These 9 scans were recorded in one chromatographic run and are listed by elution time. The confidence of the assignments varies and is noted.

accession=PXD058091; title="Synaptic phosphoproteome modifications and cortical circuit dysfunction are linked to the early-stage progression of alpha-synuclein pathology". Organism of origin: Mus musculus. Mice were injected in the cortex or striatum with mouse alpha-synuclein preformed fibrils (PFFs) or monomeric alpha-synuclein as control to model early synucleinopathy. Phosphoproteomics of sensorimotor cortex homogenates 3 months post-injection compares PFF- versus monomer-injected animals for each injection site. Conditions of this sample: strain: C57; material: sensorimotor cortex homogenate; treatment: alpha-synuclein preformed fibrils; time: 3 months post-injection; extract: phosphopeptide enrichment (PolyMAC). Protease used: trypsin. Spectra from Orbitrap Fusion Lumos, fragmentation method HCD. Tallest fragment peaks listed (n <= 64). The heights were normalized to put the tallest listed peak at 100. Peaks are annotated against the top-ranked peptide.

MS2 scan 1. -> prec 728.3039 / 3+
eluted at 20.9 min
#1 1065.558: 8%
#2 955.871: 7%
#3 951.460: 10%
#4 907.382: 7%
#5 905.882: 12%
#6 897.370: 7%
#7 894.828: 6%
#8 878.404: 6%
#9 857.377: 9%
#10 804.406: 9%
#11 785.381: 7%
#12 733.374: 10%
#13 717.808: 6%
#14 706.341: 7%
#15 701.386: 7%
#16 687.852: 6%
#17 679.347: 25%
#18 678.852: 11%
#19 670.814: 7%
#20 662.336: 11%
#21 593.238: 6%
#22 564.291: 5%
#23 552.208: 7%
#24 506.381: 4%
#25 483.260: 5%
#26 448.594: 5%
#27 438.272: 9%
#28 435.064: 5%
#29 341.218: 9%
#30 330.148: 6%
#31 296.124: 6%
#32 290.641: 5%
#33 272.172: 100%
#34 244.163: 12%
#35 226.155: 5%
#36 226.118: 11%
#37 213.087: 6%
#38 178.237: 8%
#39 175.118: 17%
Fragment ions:
| m/z | ion |
|---|---|
| 175.12 | y1 |
| 272.17 | y2 |
| 785.38 | y7 |
| 330.15 | b3 |
| 955.87 | b17^2 |
| 951.46 | y9-H3PO4 |
Candidate: MPTQSDEEKSPS[Phospho]PTAEDPR at M+1 (prob. 45%); else MPTQSDEEKS[Phospho]PSPTAEDPR at M+1 (prob. 15%); else something unlisted (prob. 40%)
The doubt is over which residue is modified.
Neutral mass: 2181.890 Da (M+1 peak)

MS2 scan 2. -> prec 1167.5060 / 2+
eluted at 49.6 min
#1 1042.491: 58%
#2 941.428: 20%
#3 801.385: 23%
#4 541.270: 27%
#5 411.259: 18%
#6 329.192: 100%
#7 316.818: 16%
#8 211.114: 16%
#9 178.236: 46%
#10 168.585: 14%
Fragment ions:
| m/z | ion |
|---|---|
| 329.19 | y3 |
| 541.27 | y5 |
| 801.39 | y7 |
| 1042.49 | y10 |
Candidate: ANGLPSGPETAS[Phospho]EPGSPYPDGPR at M+1 (prob. 20%); else ANGLPSGPET[Phospho]ASEPGSPYPDGPR at M+1 (prob. 15%); else ANGLPS[Phospho]GPETASEPGSPYPDGPR at M+1 (prob. 10%); else AN[Deamidated]GLPS[Phospho]GPETASEPGSPYPDGPR (prob. 10%); else something unlisted (prob. 45%)
Neutral mass: 2332.997 Da (M+1 peak)

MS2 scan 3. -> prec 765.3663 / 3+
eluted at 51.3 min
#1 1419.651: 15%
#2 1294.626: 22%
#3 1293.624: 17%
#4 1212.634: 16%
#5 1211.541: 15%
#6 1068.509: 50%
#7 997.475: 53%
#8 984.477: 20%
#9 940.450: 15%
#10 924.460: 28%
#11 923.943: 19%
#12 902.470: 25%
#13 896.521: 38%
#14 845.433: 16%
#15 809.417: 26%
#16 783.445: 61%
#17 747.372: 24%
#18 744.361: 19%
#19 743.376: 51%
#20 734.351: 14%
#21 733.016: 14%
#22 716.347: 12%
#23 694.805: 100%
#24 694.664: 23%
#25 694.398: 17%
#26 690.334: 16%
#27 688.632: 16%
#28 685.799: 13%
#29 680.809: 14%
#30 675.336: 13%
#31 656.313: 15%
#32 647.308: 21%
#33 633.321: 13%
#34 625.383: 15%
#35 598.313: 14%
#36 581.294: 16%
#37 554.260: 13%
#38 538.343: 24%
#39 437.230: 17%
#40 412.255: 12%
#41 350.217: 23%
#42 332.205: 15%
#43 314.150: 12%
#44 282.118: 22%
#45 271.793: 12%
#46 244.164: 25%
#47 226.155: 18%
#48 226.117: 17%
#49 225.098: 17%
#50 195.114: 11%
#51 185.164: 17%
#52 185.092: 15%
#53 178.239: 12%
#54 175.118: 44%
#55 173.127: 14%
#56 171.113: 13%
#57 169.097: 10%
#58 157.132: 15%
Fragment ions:
| m/z | ion |
|---|---|
| 175.12 | y1 |
| 581.29 | y5 |
| 694.40 | y6 |
| 809.42 | y7 |
| 940.45 | y8 |
| 997.48 | y9 |
| 1068.51 | y10 |
| 1293.62 | y12 |
| 647.31 | y12^2 |
| 350.22 | b3 |
| 1419.65 | y14-H3PO4 |
| 332.21 | b3-H2O |
| 902.47 | b10-H3PO4 |
| 185.16 | a2 |
| 282.12 | int(HSG) |
| 1294.63 | y12 iso1 |
Candidate: LVHSGPGKGS[Phospho]PQAGMDLSFATR at M+1 (prob. 75%); else LVHS[Phospho]GPGKGSPQAGMDLSFATR at M+1 (prob. 15%)
The doubt is over which residue is modified.
Neutral mass: 2293.077 Da (M+1 peak)

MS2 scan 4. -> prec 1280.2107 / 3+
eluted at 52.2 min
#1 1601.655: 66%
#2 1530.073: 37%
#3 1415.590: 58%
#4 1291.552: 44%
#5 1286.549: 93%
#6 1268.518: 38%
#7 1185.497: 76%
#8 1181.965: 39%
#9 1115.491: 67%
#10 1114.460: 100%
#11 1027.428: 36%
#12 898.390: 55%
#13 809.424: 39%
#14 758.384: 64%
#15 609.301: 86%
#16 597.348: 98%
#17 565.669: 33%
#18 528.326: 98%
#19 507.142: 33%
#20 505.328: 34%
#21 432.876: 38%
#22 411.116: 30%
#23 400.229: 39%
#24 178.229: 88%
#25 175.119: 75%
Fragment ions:
| m/z | ion |
|---|---|
| 175.12 | y1 |
| 609.30 | y5 |
| 898.39 | y8 |
| 1027.43 | y9 |
| 1114.46 | y10 |
| 1185.50 | y11 |
| 1286.55 | y12 |
| 1415.59 | y13 |
| 1601.66 | y14 |
| 400.23 | b4 |
| 528.33 | b5 |
| 1268.52 | y12-H2O |
| 597.35 | b6-H3PO4 |
| 809.42 | b8-H3PO4 |
Candidate: RTAAKS[Phospho]PDLSNQNSDQANEEWETASESSDFASER at M+1 (prob. 70%); else something unlisted (prob. 30%)
Neutral mass: 3837.610 Da (M+1 peak)

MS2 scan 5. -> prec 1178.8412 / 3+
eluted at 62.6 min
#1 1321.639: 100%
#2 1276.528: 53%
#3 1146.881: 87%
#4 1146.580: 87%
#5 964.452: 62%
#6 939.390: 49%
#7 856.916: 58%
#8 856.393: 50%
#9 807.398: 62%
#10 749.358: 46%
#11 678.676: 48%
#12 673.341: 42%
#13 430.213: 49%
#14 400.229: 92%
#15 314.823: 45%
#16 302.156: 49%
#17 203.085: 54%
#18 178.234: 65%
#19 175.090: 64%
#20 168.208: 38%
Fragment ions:
| m/z | ion |
|---|---|
| 400.23 | y3 |
| 203.09 | b2 |
| 302.16 | b3 |
| 430.21 | b4 |
| 673.34 | y6-H3PO4 |
| 964.45 | y8-H3PO4 |
| 1321.64 | y13-H3PO4 |
| 175.09 | a2 |
Candidate: AMVQVSDQTMHSIPTS[Phospho]PSHGSAAAYQGFS[Phospho]PQR at M+1 (prob. 20%); else AMVQVSDQTMHSIPTSPS[Phospho]HGSAAAYQGFS[Phospho]PQR at M+1 (prob. 10%); else AMVQVSDQTMHS[Phospho]IPTSPSHGSAAAYQGFS[Phospho]PQR at M+1 (prob. 10%); else AMVQVS[Phospho]DQTMHSIPTSPSHGSAAAYQGFS[Phospho]PQR at M+1 (prob. 5%); else something unlisted (prob. 55%)
The doubt is over which residue is modified.
Neutral mass: 3533.502 Da (M+1 peak)

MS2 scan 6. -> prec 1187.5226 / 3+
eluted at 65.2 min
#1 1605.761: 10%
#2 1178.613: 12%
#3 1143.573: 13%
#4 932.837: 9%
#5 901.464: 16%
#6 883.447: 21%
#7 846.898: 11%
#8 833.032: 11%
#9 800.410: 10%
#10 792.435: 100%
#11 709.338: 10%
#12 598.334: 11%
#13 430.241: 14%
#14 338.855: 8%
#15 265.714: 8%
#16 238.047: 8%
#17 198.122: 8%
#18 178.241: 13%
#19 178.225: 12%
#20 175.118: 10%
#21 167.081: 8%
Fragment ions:
| m/z | ion |
|---|---|
| 175.12 | y1 |
| 430.24 | y4 |
| 598.33 | y6 |
| 792.44 | y8 |
| 1178.61 | y12 |
| 800.41 | b8 |
| 901.46 | b9 |
| 883.45 | b9-H2O |
Candidate: KGTTPSDLTPDDS[Phospho]PLQS[Phospho]FPAS[Phospho]PTSTPPPAPASR (prob. 40%); else something unlisted (prob. 60%)
Neutral mass: 3559.546 Da

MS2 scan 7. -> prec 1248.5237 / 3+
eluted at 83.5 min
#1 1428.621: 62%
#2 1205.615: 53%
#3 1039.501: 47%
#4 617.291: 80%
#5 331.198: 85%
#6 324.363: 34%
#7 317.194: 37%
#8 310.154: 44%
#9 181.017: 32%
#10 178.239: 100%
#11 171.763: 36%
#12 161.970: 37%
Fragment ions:
| m/z | ion |
|---|---|
| 331.20 | y3 |
| 1428.62 | y12 |
| 310.15 | b3 |
| 1039.50 | b10 |
Candidate: THAVSVSDEISGDETDDY[Phospho]AEIIDEEDTYTMPSK at M+1 (prob. 45%); else THAVSVSDEISGDET[Phospho]DDYAEIIDEEDTYTMPSK at M+1 (prob. 5%); else THAVSVSDEIS[Phospho]GDETDDYAEIIDEEDTYTMPSK at M+1 (prob. 5%); else something unlisted (prob. 45%)
The doubt is over which residue is modified.
Neutral mass: 3742.549 Da (M+1 peak)

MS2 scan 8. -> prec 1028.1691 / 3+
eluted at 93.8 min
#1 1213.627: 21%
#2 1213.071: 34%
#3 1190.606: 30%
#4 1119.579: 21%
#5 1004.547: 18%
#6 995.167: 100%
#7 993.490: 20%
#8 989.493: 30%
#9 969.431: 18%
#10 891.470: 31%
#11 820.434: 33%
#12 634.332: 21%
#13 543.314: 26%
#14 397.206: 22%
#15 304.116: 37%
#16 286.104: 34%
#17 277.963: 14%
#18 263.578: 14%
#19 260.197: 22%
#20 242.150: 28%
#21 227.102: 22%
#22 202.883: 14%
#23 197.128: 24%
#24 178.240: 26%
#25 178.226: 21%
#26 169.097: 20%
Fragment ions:
| m/z | ion |
|---|---|
| 634.33 | y6 |
| 820.43 | y8 |
| 891.47 | y9 |
| 1004.55 | y10 |
| 1119.58 | y11 |
| 1190.61 | y12 |
| 995.17 | precursor-H3PO4^3 |
Candidate: KS[Phospho]KTDLLNPEEAEDQLADIASVGSPFAR at M+1 (prob. 35%); else KSKT[Phospho]DLLNPEEAEDQLADIASVGSPFAR at M+1 (prob. 20%); else something unlisted (prob. 45%)
The doubt is over which residue is modified.
Neutral mass: 3081.485 Da (M+1 peak)

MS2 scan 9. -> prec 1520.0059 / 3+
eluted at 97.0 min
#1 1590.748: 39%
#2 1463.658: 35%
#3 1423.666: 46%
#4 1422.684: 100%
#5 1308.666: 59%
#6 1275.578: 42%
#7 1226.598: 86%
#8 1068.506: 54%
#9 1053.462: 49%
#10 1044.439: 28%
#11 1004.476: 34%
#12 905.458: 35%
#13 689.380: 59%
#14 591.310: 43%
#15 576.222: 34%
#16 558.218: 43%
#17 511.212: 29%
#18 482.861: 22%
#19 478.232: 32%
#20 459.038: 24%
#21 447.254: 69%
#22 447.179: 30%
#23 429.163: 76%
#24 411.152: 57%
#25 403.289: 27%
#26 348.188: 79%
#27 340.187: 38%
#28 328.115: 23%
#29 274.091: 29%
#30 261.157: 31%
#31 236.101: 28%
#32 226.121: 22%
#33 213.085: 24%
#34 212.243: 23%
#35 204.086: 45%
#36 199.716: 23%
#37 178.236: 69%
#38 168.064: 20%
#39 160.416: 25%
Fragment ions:
| m/z | ion |
|---|---|
| 261.16 | y2 |
| 348.19 | y3 |
| 447.25 | y4 |
| 689.38 | y6 |
| 905.46 | y8 |
| 1068.51 | y9 |
| 1422.68 | y12 |
| 1053.46 | y18^2 |
| 1275.58 | y22^2 |
| 447.18 | b4 |
| 1004.48 | y18-H3PO4^2 |
| 1226.60 | y22-H3PO4^2 |
| 328.12 | b3-H2O |
| 429.16 | b4-H2O |
| 576.22 | b5-H2O |
| 340.19 | int(PIE) |
Candidate: ESETFSDSS[Phospho]PIEIIDEFPTFVSAKDDS[Phospho]PKEYTDLEVSNK at M+2 (prob. 50%); else ESETFSDS[Phospho]SPIEIIDEFPTFVSAKDDS[Phospho]PKEYTDLEVSNK at M+2 (prob. 15%); else ESETFSDSS[Phospho]PIEIIDEFPTFVS[Phospho]AKDDSPKEYTDLEVSNK at M+2 (prob. 10%); else something unlisted (prob. 25%)
The doubt is over which residue is modified.
Neutral mass: 4556.996 Da (M+2 peak)